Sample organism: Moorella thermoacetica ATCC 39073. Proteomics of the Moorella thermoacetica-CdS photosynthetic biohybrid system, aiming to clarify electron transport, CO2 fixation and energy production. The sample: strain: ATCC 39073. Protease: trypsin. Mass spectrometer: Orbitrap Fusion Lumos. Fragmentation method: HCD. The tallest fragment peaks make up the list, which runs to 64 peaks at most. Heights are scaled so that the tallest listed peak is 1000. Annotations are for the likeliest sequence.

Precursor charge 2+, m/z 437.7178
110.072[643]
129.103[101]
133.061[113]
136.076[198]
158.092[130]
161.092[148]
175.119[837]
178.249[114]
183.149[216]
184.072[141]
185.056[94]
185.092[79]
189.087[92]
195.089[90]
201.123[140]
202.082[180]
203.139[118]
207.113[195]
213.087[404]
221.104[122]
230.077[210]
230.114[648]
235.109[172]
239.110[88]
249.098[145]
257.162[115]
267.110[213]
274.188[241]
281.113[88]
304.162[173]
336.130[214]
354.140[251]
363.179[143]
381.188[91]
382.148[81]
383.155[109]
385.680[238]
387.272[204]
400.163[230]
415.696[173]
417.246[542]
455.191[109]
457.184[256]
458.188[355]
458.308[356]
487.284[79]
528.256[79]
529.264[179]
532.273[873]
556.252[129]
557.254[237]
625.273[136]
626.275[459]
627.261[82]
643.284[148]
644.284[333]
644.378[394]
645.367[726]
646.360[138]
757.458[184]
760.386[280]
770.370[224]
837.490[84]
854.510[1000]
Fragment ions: y1-NH3 = 158.092, y1 = 175.119, a2 = 202.082, b2 = 230.077, y2 = 304.162, y3 = 417.246, b4 = 458.188, y4 = 532.273, y6 = 760.386
Suggested sequence: NDLDIER - 0.95
Monoisotopic mass: 873.4192 Da
Precursor mass error: +2.1 ppm
Matched intensity: 23%
Bond coverage: 6 of 6
Probable second peptide in the scan: TSEHPLGEAIVR (3+, m/z 436.90): b2 = 189.087, y2 = 274.188, y3 = 387.272, b4 = 455.191, y4 = 458.308, y6 = 644.378, y7 = 757.458, y8 = 854.510